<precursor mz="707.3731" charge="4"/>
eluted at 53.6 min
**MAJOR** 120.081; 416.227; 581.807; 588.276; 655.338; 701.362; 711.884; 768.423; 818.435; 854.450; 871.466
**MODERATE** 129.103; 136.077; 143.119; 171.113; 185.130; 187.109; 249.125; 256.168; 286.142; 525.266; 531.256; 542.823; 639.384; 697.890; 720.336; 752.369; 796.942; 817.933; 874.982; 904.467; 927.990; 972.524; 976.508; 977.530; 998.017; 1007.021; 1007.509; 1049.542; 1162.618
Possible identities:
1. HFQELGHTVIFLIGDFTGLIGDPSGR, almost certain
PTMs: none; Share of listed intensity explained: 76%; Bond coverage: 14 of 25; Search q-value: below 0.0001; Precursor neutral mass: 2825.463 Da; Order not fixed by the main ion series: H1-V9, P23-R26
Peak assignments:
120.081  immonium F
143.119  int(LG-CO)
171.113  int(LG)
249.125  int(FT)
286.142  int(IGD)
416.227  y4
525.266  b9^2
531.256  y5
581.807  b10^2
588.276  y6
655.338  b11^2
701.362  y7
711.884  b12^2
768.423  b13^2
796.942  b14^2
854.450  b15^2
871.466  y9
927.990  b16^2
972.524  y10
998.017  b18-H2O^2
1007.021  b18^2
1162.618  b10

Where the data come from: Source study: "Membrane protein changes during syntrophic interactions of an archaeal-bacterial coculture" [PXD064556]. Species in the dataset: Nitratidesulfovibrio vulgaris str. Hildenborough and Methanococcus maripaludis S2. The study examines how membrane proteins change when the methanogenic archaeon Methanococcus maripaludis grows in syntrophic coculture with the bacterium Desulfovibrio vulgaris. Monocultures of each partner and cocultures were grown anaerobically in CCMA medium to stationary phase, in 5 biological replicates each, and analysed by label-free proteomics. Experimental condition: material: whole cells; medium: CCMA medium, anaerobic, 37 °C; time: stationary phase. Protease used: trypsin. Acquired on Orbitrap Exploris 480 with HCD.